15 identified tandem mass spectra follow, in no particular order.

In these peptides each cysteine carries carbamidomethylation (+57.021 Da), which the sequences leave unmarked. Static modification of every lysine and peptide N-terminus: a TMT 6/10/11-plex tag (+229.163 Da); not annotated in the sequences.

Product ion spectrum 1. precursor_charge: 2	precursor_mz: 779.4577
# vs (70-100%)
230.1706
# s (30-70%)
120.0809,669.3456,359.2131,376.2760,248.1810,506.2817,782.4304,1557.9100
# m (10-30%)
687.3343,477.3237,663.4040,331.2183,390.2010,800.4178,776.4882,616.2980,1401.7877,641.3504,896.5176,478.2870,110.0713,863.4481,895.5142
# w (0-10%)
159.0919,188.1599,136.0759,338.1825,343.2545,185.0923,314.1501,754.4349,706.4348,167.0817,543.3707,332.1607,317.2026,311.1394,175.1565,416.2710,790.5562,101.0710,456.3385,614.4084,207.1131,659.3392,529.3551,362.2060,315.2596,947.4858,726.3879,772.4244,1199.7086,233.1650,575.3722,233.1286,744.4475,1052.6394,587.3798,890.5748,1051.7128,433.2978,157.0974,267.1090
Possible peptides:
1. EFYILWTK (prob. 0.99)
Mods: only the fixed ones | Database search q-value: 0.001
Explained peaks: y1+ 376.2760, y2+ 477.3237, y3+ 663.4040, y4+ 776.4882, y6+ 1052.6394, y7+ 1199.7086, b1+ 359.2131, b2+ 506.2817, b3+ 669.3456, b4+ 782.4304, b5+ 895.5142, a1+ 331.2183, a2+ 478.2870, a3+ 641.3504, a4+ 754.4349, parent+ 1557.9100, int FY 311.1394, imm F 120.0809, imm Y 136.0759, imm W 159.0919, intact tag 230.1706

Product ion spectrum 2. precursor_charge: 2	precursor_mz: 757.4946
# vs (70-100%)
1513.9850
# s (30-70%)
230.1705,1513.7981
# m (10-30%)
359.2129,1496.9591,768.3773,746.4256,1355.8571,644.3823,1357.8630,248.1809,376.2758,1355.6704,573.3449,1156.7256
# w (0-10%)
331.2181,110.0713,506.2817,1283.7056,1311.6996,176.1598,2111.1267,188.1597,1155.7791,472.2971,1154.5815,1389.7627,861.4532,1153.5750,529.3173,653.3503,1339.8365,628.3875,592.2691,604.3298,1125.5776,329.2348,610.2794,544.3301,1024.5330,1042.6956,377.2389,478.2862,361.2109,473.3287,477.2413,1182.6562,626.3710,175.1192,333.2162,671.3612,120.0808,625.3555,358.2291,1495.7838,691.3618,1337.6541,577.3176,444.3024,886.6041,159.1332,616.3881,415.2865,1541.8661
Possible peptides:
1. ELGVGIALRK (prob. 0.90)
Mods: only the fixed ones | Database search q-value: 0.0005
Explained peaks: y1+ 376.2758, y6+ 886.6041, y8+ 1042.6956, y9+ 1155.7791, b1+ 359.2129, b2+ 472.2971, b3+ 529.3173, b4+ 628.3875, a1+ 331.2181, a2+ 444.3024, parent+ 1513.9850, intact tag 230.1705

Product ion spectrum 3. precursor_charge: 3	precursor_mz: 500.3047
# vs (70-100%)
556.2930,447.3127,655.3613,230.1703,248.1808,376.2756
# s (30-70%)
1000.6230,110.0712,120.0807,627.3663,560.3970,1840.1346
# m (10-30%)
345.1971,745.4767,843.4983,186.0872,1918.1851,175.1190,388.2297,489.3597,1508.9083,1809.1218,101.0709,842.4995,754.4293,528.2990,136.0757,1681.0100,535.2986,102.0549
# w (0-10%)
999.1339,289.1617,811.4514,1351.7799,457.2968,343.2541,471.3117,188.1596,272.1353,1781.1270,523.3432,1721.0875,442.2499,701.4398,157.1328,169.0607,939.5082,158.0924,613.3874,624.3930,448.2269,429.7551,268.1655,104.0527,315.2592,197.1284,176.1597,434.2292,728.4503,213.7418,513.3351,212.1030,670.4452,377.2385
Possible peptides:
1. DPNVVGQLAK (prob. 0.99)
Mods: only the fixed ones | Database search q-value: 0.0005
Explained peaks: y1+ 376.2756, y2+ 447.3127, y3+ 560.3970, y5+ 745.4767, b1+ 345.1971, b2+ 442.2499, b3+ 556.2930, b4+ 655.3613, b5+ 754.4293, b6+ 811.4514, b7+ 939.5082, y4-H2O+ 670.4452, y5-NH3+ 728.4503, a3+ 528.2990, a4+ 627.3663, imm Q 101.0709, intact tag 230.1703

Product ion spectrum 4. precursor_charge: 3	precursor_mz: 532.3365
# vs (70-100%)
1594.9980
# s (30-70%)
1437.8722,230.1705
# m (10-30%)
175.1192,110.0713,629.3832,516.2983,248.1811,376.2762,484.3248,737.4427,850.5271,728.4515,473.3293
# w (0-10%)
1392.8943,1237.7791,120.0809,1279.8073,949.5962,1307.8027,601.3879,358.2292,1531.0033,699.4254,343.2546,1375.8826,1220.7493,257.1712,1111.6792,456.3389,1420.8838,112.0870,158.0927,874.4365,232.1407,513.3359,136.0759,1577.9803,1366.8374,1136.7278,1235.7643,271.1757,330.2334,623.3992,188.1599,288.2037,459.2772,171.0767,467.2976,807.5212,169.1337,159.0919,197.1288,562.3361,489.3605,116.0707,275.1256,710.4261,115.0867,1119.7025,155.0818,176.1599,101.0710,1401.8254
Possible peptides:
1. QTGIVLNRPVLR (prob. 0.99)
Mods: only the fixed ones | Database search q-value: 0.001
Explained peaks: y1+ 175.1192, y2+ 288.2037, y4+ 484.3248, y10+ 1136.7278, y11+ 1237.7791, b1+ 358.2292, b2+ 459.2772, b3+ 516.2983, b4+ 629.3832, b5+ 728.4515, b8+ 1111.6792, b10+ 1307.8027, b11+ 1420.8838, y1-NH3+ 158.0927, y2-NH3+ 271.1757, y4-NH3+ 467.2976, y5-NH3+ 623.3992, y6-NH3+ 737.4427, y7-NH3+ 850.5271, y8-NH3+ 949.5962, y10-NH3+ 1119.7025, y11-NH3+ 1220.7493, a1+ 330.2334, a4+ 601.3879, a10+ 1279.8073, a11+ 1392.8943, parent+ 1594.9980, imm Q 101.0710, imm R-NH3 112.0870, intact tag 230.1705

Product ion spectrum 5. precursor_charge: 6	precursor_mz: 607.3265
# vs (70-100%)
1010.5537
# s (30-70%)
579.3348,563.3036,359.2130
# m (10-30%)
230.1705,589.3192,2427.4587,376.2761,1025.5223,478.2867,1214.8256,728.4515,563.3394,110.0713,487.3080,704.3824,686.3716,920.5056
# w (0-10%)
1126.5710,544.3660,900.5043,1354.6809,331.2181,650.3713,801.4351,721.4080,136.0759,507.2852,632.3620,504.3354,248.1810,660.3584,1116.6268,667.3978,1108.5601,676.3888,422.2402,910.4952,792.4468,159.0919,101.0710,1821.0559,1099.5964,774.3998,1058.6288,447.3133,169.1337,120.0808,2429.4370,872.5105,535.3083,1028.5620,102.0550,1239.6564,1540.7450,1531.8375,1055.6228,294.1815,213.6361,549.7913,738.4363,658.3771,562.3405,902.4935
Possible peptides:
1. RPTPNDDTLDEGVGLVHSNIATEHIPSPAK (prob. 0.90)
Mods: only the fixed ones | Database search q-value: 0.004
Explained peaks: y1+ 376.2761, y2+ 447.3133, y3+ 544.3660, y5+ 728.4515, b6+ 910.4952, b7+ 1025.5223, b8+ 1126.5710, b9+ 1239.6564, b10+ 1354.6809, b12+ 1540.7450, b8-H2O+ 1108.5601, imm E 102.0550, imm H 110.0713, intact tag 230.1705

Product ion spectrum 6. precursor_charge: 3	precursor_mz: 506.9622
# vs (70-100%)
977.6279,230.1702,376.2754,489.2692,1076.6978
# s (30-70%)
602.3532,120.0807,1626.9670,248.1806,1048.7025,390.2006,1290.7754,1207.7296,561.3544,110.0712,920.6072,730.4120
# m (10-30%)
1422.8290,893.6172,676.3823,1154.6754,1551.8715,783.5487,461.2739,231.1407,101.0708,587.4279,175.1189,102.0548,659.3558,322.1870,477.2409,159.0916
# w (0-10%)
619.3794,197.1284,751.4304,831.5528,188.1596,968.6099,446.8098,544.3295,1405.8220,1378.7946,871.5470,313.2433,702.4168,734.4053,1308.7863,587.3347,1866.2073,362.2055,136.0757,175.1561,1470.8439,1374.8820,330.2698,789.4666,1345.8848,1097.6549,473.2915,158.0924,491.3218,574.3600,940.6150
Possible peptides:
1. CVLQIDNAK (prob. 0.99)
Mods: only the fixed ones | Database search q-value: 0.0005
Explained peaks: y1+ 376.2754, y3+ 561.3544, y4+ 676.3823, y5+ 789.4666, b1+ 390.2006, b2+ 489.2692, b3+ 602.3532, b4+ 730.4120, y3-NH3+ 544.3295, y4-NH3+ 659.3558, a1+ 362.2055, a2+ 461.2739, a3+ 574.3600, a4+ 702.4168, imm Q 101.0708, intact tag 230.1702

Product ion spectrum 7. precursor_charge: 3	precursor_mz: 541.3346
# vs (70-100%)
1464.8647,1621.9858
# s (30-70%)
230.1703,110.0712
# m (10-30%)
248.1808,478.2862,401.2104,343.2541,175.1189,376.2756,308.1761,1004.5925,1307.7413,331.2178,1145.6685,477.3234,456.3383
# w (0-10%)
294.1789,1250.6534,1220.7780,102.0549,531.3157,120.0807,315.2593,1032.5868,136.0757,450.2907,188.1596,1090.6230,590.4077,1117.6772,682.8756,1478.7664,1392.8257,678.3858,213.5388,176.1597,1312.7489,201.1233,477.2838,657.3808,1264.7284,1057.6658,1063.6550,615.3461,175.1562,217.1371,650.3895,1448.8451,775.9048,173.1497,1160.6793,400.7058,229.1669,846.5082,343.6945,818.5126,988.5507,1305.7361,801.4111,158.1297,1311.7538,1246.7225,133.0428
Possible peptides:
1. GDKSWITK (prob. 0.90)
Mods: only the fixed ones | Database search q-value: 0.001
Explained peaks: y1+ 376.2756, y2+ 477.3234, y3+ 590.4077, y6+ 1220.7780, b4+ 846.5082, b5+ 1032.5868, b6+ 1145.6685, b7+ 1246.7225, b7-NH3++ 615.3461, a4+ 818.5126, a5+ 1004.5925, a6+ 1117.6772, parent+ 1621.9858, intact tag 230.1703

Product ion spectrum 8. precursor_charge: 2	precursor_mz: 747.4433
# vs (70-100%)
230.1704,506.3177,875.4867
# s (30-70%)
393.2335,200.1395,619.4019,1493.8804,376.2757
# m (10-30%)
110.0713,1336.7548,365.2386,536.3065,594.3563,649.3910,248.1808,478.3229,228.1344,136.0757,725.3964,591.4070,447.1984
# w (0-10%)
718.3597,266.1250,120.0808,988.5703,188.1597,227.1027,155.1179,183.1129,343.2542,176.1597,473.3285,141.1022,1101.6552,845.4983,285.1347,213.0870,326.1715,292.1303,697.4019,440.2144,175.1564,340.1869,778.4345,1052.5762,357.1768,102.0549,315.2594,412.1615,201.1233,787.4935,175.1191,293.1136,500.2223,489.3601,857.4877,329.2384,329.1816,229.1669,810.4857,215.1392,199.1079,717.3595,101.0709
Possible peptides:
1. YLIPELCK (prob. 0.99)
Mods: only the fixed ones | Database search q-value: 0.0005
Explained peaks: y1+ 376.2757, y2+ 536.3065, y3+ 649.3910, y4+ 778.4345, y5+ 875.4867, y6+ 988.5703, y7+ 1101.6552, b1+ 393.2335, b2+ 506.3177, b3+ 619.4019, b5+ 845.4983, a1+ 365.2386, a2+ 478.3229, a3+ 591.4070, parent+ 1493.8804, int PE-CO 199.1079, int PE 227.1027, int IPE 340.1869, imm E 102.0549, imm Y 136.0757, intact tag 230.1704

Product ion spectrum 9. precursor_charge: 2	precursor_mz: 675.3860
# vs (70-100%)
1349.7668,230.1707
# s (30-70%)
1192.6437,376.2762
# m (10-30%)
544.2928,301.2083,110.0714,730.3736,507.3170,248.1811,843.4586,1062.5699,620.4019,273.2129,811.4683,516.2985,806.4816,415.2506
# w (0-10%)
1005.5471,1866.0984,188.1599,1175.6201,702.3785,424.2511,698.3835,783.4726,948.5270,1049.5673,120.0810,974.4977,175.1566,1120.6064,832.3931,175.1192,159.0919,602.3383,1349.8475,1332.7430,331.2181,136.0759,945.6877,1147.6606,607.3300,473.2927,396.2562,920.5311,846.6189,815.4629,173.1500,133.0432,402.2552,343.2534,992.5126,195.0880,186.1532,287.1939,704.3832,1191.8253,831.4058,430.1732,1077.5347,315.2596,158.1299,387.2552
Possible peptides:
1. ANEWLMK (prob. 0.99)
Mods: only the fixed ones | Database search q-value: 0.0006
Explained peaks: y1+ 376.2762, y2+ 507.3170, y3+ 620.4019, y4+ 806.4816, y6+ 1049.5673, b1+ 301.2083, b2+ 415.2506, b3+ 544.2928, b4+ 730.3736, b5+ 843.4586, b6+ 974.4977, a1+ 273.2129, a2+ 387.2552, a3+ 516.2985, a4+ 702.3785, a5+ 815.4629, parent+ 1349.7668, int NEW 430.1732, imm W 159.0919, intact tag 230.1707

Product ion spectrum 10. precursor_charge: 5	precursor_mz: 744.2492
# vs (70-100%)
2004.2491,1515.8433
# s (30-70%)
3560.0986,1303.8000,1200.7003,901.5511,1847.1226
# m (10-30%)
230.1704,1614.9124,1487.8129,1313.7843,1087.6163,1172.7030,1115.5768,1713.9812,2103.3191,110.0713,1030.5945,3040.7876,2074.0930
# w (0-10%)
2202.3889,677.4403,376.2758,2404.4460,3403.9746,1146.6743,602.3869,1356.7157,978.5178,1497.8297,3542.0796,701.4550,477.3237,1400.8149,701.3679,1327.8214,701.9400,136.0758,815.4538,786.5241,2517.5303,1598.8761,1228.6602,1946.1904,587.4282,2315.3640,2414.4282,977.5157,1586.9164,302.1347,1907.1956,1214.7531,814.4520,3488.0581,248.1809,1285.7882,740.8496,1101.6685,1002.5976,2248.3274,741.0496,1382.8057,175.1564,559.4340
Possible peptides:
1. KAQDEGLLSDVVPFKVPGKDTVTK (prob. 0.99)
Mods: only the fixed ones | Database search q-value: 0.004
Explained peaks: y1+ 376.2758, y2+ 477.3237, y4+ 677.4403, y8+ 1303.8000, y9++ 701.9400, y11+ 1907.1956, y12+ 2004.2491, y13+ 2103.3191, y14+ 2202.3889, y16+ 2404.4460, y17+ 2517.5303, b1+ 587.4282, b3+ 786.5241, b4+ 901.5511, b5+ 1030.5945, b6+ 1087.6163, b7+ 1200.7003, b8+ 1313.7843, b9+ 1400.8149, b10+ 1515.8433, b11+ 1614.9124, b12+ 1713.9812, b15+ 2315.3640, b16+ 2414.4282, b20+ 3040.7876, y8-H2O+ 1285.7882, b9-H2O+ 1382.8057, b10-H2O+ 1497.8297, a1+ 559.4340, a5+ 1002.5976, a7+ 1172.7030, a11+ 1586.9164, parent-NH3^5 740.8496, int SDV 302.1347, int PFK 602.3869, int VPFK 701.4550, intact tag 230.1704, parent-NH3^5 isotope 741.0496

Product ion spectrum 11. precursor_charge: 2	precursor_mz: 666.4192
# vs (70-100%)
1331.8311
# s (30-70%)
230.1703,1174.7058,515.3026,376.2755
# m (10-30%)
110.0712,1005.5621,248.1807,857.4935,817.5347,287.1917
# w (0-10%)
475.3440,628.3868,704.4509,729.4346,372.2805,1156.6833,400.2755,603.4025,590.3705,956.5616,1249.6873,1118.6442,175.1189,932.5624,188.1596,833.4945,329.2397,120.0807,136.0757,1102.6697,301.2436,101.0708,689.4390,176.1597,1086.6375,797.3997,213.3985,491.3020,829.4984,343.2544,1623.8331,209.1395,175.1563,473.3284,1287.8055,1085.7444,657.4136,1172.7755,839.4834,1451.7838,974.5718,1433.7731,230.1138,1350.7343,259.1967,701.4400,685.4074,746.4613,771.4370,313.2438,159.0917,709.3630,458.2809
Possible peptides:
1. GIDLTQVK (prob. 0.99)
Mods: only the fixed ones | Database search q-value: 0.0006
Explained peaks: y1+ 376.2755, y2+ 475.3440, y3+ 603.4025, y4+ 704.4509, y5+ 817.5347, y6+ 932.5624, b1+ 287.1917, b2+ 400.2755, b3+ 515.3026, b4+ 628.3868, b5+ 729.4346, b6+ 857.4935, b7+ 956.5616, b6-H2O+ 839.4834, a1+ 259.1967, a2+ 372.2805, a5+ 701.4400, a6+ 829.4984, parent-H2O++ 657.4136, parent+ 1331.8311, imm Q 101.0708, intact tag 230.1703

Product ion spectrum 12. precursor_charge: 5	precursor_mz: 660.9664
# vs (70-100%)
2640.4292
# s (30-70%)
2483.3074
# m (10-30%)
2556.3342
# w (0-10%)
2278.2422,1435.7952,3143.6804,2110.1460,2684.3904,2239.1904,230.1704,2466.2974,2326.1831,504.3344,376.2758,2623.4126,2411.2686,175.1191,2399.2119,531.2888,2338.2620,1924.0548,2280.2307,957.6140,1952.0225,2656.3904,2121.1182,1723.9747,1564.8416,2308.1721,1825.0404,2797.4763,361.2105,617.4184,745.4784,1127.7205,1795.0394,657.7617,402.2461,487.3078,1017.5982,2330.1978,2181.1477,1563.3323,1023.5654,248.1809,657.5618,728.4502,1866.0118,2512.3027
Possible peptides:
1. KSVEDRFDQQKNDYDQLQK (prob. 0.90)
Mods: only the fixed ones | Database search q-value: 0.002
Explained peaks: y1+ 376.2758, y2+ 504.3344, y3+ 617.4184, y4+ 745.4784, y6+ 1023.5654, y11+ 1866.0118, b5+ 1017.5982, b8+ 1435.7952, b13+ 2278.2422, b15+ 2556.3342, b16+ 2684.3904, b17+ 2797.4763, y2-NH3+ 487.3078, y4-NH3+ 728.4502, a16+ 2656.3904, parent-NH3^5 657.5618, intact tag 230.1704, parent-NH3^5 isotope 657.7617

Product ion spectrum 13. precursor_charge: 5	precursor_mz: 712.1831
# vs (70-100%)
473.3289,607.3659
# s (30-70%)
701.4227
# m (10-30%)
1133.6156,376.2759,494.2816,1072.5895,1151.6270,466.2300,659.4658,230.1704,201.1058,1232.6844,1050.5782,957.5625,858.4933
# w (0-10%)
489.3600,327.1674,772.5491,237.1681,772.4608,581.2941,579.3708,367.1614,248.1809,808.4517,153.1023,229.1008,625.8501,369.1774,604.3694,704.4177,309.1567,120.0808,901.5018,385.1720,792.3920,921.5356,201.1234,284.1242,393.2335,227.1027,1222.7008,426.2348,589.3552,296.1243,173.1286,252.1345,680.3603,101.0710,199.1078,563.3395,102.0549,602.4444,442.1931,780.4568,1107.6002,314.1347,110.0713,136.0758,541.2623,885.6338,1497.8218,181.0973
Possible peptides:
1. YTLPPGVDPTQVSSSLSPEGTLTVEAPMPK (prob. 0.90)
Mods: only the fixed ones | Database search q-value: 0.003
Explained peaks: y1+ 376.2759, y2+ 473.3289, y2++ 237.1681, y3+ 604.3694, y4+ 701.4227, y5+ 772.4608, y6+ 901.5018, b1+ 393.2335, b2+ 494.2816, b3+ 607.3659, b4+ 704.4177, b6+ 858.4933, b7+ 957.5625, b8+ 1072.5895, b12+ 1497.8218, b3-H2O+ 589.3552, b9-H2O+ 1151.6270, a3+ 579.3708, int SL-CO 173.1286, int PT-H2O 181.0973, int PT 199.1078, int PM-CO 201.1058, int SL 201.1234, int PE 227.1027, int PM 229.1008, int PPG 252.1345, int PEG 284.1242, int DPT-H2O 296.1243, int PTQ-H2O 309.1567, int DPT 314.1347, int PTQ 327.1674, int PGVD 369.1774, int PEGT 385.1720, int PTQV 426.2348, int DPTQ 442.1931, int PPGVD 466.2300, imm Q 101.0710, imm E 102.0549, imm Y 136.0758, intact tag 230.1704

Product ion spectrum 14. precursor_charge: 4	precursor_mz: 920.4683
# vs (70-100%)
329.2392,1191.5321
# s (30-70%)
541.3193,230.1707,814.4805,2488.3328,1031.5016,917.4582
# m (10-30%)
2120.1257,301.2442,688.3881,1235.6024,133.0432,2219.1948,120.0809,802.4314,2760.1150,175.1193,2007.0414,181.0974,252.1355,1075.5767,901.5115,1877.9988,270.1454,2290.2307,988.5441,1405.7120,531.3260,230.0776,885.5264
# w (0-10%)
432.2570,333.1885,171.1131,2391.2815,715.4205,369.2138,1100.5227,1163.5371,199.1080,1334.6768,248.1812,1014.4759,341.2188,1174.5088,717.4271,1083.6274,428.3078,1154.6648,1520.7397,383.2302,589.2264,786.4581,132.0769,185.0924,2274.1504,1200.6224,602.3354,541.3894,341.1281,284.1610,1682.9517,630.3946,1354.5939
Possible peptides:
1. VPDFNDNCPTAVLEKDAVCSSSPSVVVSAR (prob. 0.99)
Mods: only the fixed ones | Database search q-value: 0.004
Explained peaks: y1+ 175.1193, y3+ 333.1885, y4+ 432.2570, y5+ 531.3260, y6+ 630.3946, y7+ 717.4271, y8+ 814.4805, y9+ 901.5115, y10+ 988.5441, y11+ 1075.5767, y12+ 1235.6024, y13+ 1334.6768, y14+ 1405.7120, y15+ 1520.7397, y16+ 1877.9988, y17+ 2007.0414, y18+ 2120.1257, y19+ 2219.1948, y20+ 2290.2307, y21+ 2391.2815, y22+ 2488.3328, b1+ 329.2392, b3+ 541.3193, b4+ 688.3881, b5+ 802.4314, b6+ 917.4582, b7+ 1031.5016, b8+ 1191.5321, b16+ 2274.1504, b7-NH3+ 1014.4759, b8-NH3+ 1174.5088, a1+ 301.2442, a8+ 1163.5371, int AV 171.1131, int PT-H2O 181.0974, int SP 185.0924, int PT 199.1080, int ND 230.0776, int PTA-H2O 252.1355, int PTA 270.1454, int PSV 284.1610, int PTAV 369.2138, int PSVV 383.2302, int PDFND 589.2264, int EKD 602.3354, int LEKD 715.4205, imm F 120.0809, imm C(cam) 133.0432, intact tag 230.1707

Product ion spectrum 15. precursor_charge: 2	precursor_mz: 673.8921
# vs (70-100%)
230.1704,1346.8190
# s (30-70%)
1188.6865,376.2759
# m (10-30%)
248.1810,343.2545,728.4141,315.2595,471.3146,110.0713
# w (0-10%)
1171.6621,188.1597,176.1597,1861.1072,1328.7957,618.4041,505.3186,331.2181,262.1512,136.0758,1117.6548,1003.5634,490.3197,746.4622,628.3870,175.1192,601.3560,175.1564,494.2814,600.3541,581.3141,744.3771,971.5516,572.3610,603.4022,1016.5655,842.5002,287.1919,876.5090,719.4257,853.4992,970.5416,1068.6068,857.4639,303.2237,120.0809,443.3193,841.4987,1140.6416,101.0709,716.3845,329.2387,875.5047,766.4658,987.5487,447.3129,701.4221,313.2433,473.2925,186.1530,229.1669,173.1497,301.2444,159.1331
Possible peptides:
1. TYSYLNK (prob. 0.90)
Mods: only the fixed ones | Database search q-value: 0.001
Explained peaks: y1+ 376.2759, y2+ 490.3197, y3+ 603.4022, y4+ 766.4658, y5+ 853.4992, y6+ 1016.5655, b1+ 331.2181, b2+ 494.2814, b3+ 581.3141, b4+ 744.3771, b5+ 857.4639, y2-NH3+ 473.2925, a1+ 303.2237, a4+ 716.3845, imm Y 136.0758, intact tag 230.1704

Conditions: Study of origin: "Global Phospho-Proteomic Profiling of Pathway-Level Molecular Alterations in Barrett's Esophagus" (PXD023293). The biological material was derived from Homo sapiens. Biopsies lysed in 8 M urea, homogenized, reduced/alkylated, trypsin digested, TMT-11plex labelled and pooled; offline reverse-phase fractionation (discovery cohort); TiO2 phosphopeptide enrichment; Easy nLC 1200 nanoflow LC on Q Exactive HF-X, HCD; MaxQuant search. Digestion of the proteins employed trypsin. The instrument was Q Exactive HF-X. Charge deconvolution was applied to those fragments whose charge was readable.